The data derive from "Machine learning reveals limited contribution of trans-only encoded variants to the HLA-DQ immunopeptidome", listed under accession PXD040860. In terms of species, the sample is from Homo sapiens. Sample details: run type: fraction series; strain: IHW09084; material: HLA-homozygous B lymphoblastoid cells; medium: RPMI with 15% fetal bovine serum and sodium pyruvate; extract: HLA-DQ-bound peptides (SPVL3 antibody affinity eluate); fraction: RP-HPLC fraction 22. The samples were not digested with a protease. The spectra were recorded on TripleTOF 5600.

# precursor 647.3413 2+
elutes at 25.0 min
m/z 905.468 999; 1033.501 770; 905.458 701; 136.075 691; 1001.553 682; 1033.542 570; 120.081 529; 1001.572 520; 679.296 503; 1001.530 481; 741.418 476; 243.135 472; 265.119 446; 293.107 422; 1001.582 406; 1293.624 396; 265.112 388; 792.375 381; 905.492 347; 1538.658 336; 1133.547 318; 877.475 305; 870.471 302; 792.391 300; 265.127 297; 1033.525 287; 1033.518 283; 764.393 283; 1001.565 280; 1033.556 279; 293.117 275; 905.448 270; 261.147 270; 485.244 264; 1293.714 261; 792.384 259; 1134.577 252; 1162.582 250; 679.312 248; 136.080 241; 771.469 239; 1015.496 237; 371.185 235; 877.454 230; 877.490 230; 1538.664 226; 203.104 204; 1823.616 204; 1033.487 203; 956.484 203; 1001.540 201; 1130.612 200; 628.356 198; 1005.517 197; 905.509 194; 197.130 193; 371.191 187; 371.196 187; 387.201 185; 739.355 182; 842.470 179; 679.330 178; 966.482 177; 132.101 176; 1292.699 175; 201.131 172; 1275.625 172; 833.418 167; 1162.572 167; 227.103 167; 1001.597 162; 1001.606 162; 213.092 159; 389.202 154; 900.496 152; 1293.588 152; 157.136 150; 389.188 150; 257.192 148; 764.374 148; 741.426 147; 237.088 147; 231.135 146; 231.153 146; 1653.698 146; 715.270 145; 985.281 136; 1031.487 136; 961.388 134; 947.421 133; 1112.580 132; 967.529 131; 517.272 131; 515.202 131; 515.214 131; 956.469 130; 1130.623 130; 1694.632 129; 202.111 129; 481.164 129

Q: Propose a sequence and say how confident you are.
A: YETERLIQEL (99%)

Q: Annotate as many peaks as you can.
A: 132.101 is y1, 261.147 is y2, 389.202 is y3, 771.469 is y6, 1001.565 is y8, 1130.612 is y9, 293.117 is b2, 679.312 is b5, 792.391 is b6, 905.468 is b7, 1033.525 is b8, 517.272 is b8++, 1162.572 is b9, 243.135 is y2-H2O, 371.191 is y3-H2O, 1112.580 is y9-H2O, 265.119 is a2, 764.393 is a6, 877.475 is a7, 1134.577 is a9, 387.201 is int TER, 136.075 is imm(Y)

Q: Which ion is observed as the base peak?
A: The m/z 905.468 peak is b7, meaning the first 7 residues (YETERLI), charge 1+.